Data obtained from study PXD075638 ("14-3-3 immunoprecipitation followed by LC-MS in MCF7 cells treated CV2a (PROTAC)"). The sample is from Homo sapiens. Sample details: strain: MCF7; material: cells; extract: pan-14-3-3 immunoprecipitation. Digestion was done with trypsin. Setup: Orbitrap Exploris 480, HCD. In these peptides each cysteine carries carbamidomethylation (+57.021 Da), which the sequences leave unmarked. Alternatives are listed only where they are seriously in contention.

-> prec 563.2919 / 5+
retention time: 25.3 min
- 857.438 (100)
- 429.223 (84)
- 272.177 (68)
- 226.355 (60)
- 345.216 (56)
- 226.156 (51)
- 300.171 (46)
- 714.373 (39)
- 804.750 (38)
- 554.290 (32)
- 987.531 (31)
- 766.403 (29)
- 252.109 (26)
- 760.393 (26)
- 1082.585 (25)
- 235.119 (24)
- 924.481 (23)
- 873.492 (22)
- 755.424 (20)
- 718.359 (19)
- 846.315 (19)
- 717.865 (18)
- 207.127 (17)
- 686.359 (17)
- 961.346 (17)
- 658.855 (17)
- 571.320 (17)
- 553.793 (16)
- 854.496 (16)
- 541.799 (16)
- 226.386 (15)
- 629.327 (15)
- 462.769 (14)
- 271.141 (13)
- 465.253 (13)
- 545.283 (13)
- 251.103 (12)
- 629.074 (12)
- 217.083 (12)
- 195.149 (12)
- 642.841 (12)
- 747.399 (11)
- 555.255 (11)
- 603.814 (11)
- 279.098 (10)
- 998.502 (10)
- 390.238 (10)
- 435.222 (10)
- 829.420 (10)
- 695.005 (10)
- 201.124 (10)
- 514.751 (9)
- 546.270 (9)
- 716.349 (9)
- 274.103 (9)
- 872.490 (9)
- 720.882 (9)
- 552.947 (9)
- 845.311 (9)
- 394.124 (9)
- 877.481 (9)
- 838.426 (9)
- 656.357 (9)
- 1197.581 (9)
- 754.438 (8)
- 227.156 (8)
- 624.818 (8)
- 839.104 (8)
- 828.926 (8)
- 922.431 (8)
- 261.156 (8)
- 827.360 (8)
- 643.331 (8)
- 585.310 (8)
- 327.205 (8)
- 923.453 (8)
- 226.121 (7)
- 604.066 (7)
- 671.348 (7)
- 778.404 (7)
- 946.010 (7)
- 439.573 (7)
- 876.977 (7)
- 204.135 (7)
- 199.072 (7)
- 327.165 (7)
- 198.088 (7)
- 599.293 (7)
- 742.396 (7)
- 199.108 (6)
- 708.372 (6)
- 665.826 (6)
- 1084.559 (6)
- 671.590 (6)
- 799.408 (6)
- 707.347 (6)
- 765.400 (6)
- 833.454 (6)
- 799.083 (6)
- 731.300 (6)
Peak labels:
y2	204.135
y3	261.156
y5	435.222
y8	760.393
y9	857.438
y9(2+)	429.223
y11	1082.585
y11(2+)	541.799
y13(2+)	658.855
y13(3+)	439.573
y16(2+)	833.454
y17(2+)	876.977
y21(3+)	714.373
y22(3+)	747.399
y23(3+)	766.403
y24(3+)	804.750
y25(3+)	838.426
b2	300.171
b9	923.453
b5-H2O	555.255
a2	272.177
internal-GGH	252.109
internal-GVGG	271.141
internal-TN[Deamidated]G	274.103
y17(2+)+i	877.481
Call: LWTN[Deamidated]GVGGHHSHVLPHPKPPVESSGGK
How sure: likely, 65%